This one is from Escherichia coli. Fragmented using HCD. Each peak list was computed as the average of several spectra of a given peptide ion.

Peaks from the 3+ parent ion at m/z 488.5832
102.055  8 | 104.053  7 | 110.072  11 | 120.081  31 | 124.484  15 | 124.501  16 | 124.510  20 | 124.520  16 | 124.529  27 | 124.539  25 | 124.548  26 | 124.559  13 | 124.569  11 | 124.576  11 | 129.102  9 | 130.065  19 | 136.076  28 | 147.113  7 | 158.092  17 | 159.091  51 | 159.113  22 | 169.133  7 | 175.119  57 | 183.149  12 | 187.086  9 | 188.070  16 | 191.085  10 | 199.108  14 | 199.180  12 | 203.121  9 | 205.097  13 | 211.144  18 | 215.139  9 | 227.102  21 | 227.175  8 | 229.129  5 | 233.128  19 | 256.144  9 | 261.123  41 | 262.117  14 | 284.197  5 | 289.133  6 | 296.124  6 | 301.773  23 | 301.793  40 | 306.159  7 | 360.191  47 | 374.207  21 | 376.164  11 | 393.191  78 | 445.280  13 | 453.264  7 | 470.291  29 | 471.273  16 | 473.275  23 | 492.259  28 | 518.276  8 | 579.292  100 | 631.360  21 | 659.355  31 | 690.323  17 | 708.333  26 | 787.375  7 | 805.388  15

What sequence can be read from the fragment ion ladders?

Since the precursor at m/z 488.5832 has charge 3+, its neutral mass is 1462.728 Da.

Here is the y series, read from the C-terminus and starting from water plus a proton (19.018):
y1 175.119: +156.101 = R
y2 306.159: +131.040 = M
y3 393.191: +87.032 = S
y4 492.259: +99.068 = V
y5 579.292: +87.033 = S
y6 708.333: +129.041 = E
y7 805.388: +97.055 = P
MH+ - last y ion: 658.35 = a stretch that the mass alone does not identify

b series, reading in from the N-terminus, initial value a proton (1.007):
b2 211.144: +210.137 = a gap that fits L/I + P (order open)
b3 374.207: +163.063 = Y
b4 473.275: +99.068 = V
b5 659.355: +186.080 = W

Combined: [gap 210.137]YVWPESVSMR. These steps give only the mass of each gap.

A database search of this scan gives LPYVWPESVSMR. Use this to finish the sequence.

210.137: LP, 210.137 by calculation
Whole peptide: calculated 1462.728 Da, measured 1462.728.

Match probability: 99%
Fragment annotation:
579.292 y5
393.191 y3
175.119 y1
159.091 Imm-W
360.191 internal PYV
261.123 internal PY
659.355 b5
492.259 y4
136.076 Imm-Y
708.333 y6
473.275 b4
374.207 b3
227.102 internal PE
631.360 a5
233.128 internal PY-CO
211.144 b2
690.323 y6-H2O
158.092 y1-NH3
805.388 y7
199.108 internal PE-CO
445.280 a4
183.149 a2
376.164 y3-NH3
102.055 Imm-E
104.053 Imm-M
787.375 y7-H2O
306.159 y2
289.133 y2-NH3